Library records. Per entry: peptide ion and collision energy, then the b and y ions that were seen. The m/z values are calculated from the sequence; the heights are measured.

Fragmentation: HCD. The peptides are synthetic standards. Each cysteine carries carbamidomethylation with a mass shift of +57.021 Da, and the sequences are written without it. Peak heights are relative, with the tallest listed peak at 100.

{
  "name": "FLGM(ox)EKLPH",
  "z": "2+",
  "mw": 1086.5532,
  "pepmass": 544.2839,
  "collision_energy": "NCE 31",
  "ms2": [[156.077, 100, "y1+"], [414.208, 71, "y7++"], [827.408, 65, "y7+"], [253.130, 49, "y2+"], [470.750, 40, "y8++"], [261.160, 28, "b2+"], [835.438, 18, "b7+"], [318.181, 14, "b3+"], [770.387, 12, "y6+"], [366.214, 8, "y3+"], [623.351, 8, "y5+"], [932.491, 7, "b8+"], [722.354, 6, "b6+"], [385.697, 5, "y6++"], [465.217, 4, "b4+"], [940.492, 4, "y8+"], [494.309, 3, "y4+"]]
}

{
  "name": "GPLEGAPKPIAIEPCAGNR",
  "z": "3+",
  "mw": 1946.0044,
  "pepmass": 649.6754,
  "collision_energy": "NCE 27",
  "ms2": [[674.304, 100, "y6+"], [337.656, 58, "y6++"], [775.909, 32, "y15++"], [840.430, 24, "y16++"], [803.346, 20, "y7+"], [155.081, 16, "b2+"], [1031.588, 16, "b11+"], [711.880, 14, "y13++"], [896.972, 14, "y17++"], [1273.715, 12, "b13+"], [268.166, 11, "b3+"], [397.208, 11, "b4+"], [525.267, 9, "b6+"], [637.361, 9, "b13++"], [1197.604, 9, "y11+"], [577.251, 8, "y5+"], [516.298, 7, "b11++"], [916.431, 7, "y8+"], [1144.672, 7, "b12+"], [417.220, 6, "y4+"], [346.183, 5, "y3+"], [572.840, 5, "b12++"], [987.468, 5, "y9+"], [599.306, 4, "y11++"], [747.398, 4, "y14++"], [960.551, 4, "b10+"], [289.129, 2, "y5++"], [454.230, 2, "b5+"], [480.779, 2, "b10++"]]
}

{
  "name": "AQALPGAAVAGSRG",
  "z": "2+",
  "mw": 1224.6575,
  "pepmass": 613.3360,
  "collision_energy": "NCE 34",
  "ms2": [[842.448, 100, "y10+"], [271.140, 81, "b3+"], [200.103, 49, "b2+"], [1026.569, 10, "y12+"], [421.728, 9, "y10++"], [745.395, 6, "y9+"], [447.231, 5, "y5+"], [955.532, 5, "y11+"], [546.299, 4, "y6+"], [617.337, 4, "y7+"], [376.194, 3, "y4+"], [384.224, 3, "b4+"], [688.374, 2, "y8+"], [478.270, 1, "y11++"]]
}

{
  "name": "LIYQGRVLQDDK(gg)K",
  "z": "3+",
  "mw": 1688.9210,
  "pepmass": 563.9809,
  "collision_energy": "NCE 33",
  "ms2": [[732.384, 100, "y11++"], [389.251, 20, "y2+"], [788.926, 17, "y12++"], [650.852, 15, "y10++"], [586.823, 13, "y9++"], [227.175, 11, "b2+"], [651.346, 8, "b11++"], [504.278, 6, "y3+"], [619.305, 4, "y4+"], [147.113, 3, "y1+"], [747.363, 3, "y5+"], [772.415, 3, "b12++"], [558.312, 2, "y8++"], [860.447, 2, "y6+"], [1172.638, 2, "y9+"], [959.516, 1, "y7+"]]
}

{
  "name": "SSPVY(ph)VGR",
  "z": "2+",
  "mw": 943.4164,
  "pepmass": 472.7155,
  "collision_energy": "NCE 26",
  "ms2": [[385.683, 100, "y6++"], [770.360, 11, "y6+"], [574.238, 8, "y4+"], [673.307, 5, "y5+"], [175.071, 3, "b2+"], [429.199, 2, "y7++"], [331.209, 1, "y3+"]]
}

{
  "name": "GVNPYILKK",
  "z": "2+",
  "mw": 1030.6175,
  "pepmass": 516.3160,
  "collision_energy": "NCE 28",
  "ms2": [[761.492, 100, "y6+"], [438.271, 59, "y7++"], [875.535, 54, "y7+"], [157.097, 34, "b2+"], [271.140, 21, "b3+"], [381.250, 19, "y6++"], [664.439, 9, "y5+"], [147.113, 8, "y1+"], [275.208, 7, "y2+"], [388.292, 7, "y3+"], [501.376, 6, "y4+"], [136.074, 1, "immonium Y"], [332.723, 1, "y5++"], [531.256, 1, "b5+"], [644.340, 1, "b6+"], [757.424, 1, "b7+"]]
}

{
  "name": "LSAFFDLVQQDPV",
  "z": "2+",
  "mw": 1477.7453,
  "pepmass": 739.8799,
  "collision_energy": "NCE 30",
  "ms2": [[215.139, 100, "y2+"], [330.166, 14, "y3+"], [681.324, 7, "b6+"], [586.283, 6, "y5+"], [794.408, 5, "b7+"], [201.123, 4, "b2+"], [272.160, 4, "b3+"], [458.225, 4, "y4+"], [419.229, 3, "b4+"], [893.477, 3, "b8+"], [566.297, 2, "b5+"], [685.352, 2, "y6+"], [118.086, 1, "y1+"]]
}

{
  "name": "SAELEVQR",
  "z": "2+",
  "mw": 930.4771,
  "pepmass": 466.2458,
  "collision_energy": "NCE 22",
  "ms2": [[159.076, 100, "b2+"], [531.289, 93, "y4+"], [644.373, 91, "y5+"], [288.119, 81, "b3+"], [773.415, 80, "y6+"], [402.246, 53, "y3+"], [303.178, 36, "y2+"], [387.211, 29, "y6++"], [401.203, 22, "b4+"], [175.119, 17, "y1+"], [422.730, 11, "y7++"], [530.246, 11, "b5+"], [322.690, 4, "y5++"], [629.314, 4, "b6+"], [266.148, 3, "y4++"], [757.373, 2, "b7+"], [844.452, 2, "y7+"]]
}

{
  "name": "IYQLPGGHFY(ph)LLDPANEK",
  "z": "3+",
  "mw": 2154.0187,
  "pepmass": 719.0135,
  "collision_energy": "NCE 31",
  "ms2": [[558.288, 100, "y5+"], [819.372, 97, "y14++"], [405.213, 37, "b3+"], [875.914, 22, "y15++"], [277.155, 18, "b2+"], [673.315, 9, "y6+"], [1021.475, 9, "y17++"], [390.198, 8, "y3+"], [770.845, 8, "y13++"], [147.113, 7, "y1+"], [1142.513, 6, "y9+"], [276.155, 5, "y2+"], [713.824, 5, "y11++"], [786.399, 5, "y7+"], [939.943, 4, "y16++"], [1289.581, 4, "y10+"], [518.297, 3, "b4+"], [742.334, 3, "y12++"], [899.483, 2, "y8+"]]
}